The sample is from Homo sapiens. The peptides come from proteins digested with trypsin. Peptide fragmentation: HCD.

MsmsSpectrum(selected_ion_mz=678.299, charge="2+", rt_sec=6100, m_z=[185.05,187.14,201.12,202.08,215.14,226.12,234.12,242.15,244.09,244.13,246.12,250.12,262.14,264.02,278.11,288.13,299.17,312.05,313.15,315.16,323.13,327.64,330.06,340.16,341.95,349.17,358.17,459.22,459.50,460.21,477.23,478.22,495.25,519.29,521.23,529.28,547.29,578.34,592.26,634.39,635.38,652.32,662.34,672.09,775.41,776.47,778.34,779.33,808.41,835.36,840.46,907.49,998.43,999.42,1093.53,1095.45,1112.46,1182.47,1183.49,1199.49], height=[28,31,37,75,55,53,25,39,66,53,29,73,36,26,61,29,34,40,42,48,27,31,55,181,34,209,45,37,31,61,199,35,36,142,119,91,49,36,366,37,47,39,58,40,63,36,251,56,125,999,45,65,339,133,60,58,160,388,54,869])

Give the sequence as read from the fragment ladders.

The 2+ precursor ion, m/z 678.299, has neutral mass 1354.583 Da.

Stepping through the y ions from the C-terminus, beginning from water plus a proton (19.018):
y2 262.14: +243.12 = possibly D + K, or R + S
y3 349.17: +87.03 = S
y4 477.23: +128.06 = Q
y5 592.26: +115.03 = D
y6 778.34: +186.08 = W
y7 835.36: +57.02 = G
y8 998.43: +163.07 = Y
y9 1112.46: +114.03 = N
y10 1199.49: +87.03 = S
The last y ion falls 156.10 short of MH+, which corresponds to possibly R, or G + V

b ladder, read from the N-terminal end, beginning with a proton (1.007):
b2 244.13: +243.12 = possibly D + K, or R + S
b3 358.17: +114.04 = N
b4 521.23: +163.06 = Y

These singly charged ions give only part of the sequence: {156.10}SNYGWDQS{243.12}.

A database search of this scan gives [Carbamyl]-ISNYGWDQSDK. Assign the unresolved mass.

[Carbamyl]-I accounts for the 156.10 gap (calc. 156.090).
DK accounts for the 243.12 gap (calc. 243.122).
Whole peptide: calculated 1354.579 Da, measured 1354.583.

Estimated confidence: near certain, 99%
Matched peaks:
- internal SN, 202.08
- b2-H2O, 226.12
- internal DQ, 244.09
- b2, 244.13
- internal NY-CO, 250.12
- y2, 262.14
- internal NY, 278.11
- b3-H2O, 340.16
- y3, 349.17
- b3, 358.17
- y4-H2O, 459.22
- y4-NH3, 460.21
- y4, 477.23
- b4, 521.23
- y5, 592.26
- y6, 778.34
- y7, 835.36
- y8, 998.43
- y9-NH3, 1095.45
- y9, 1112.46
- y10-NH3, 1182.47
- y10, 1199.49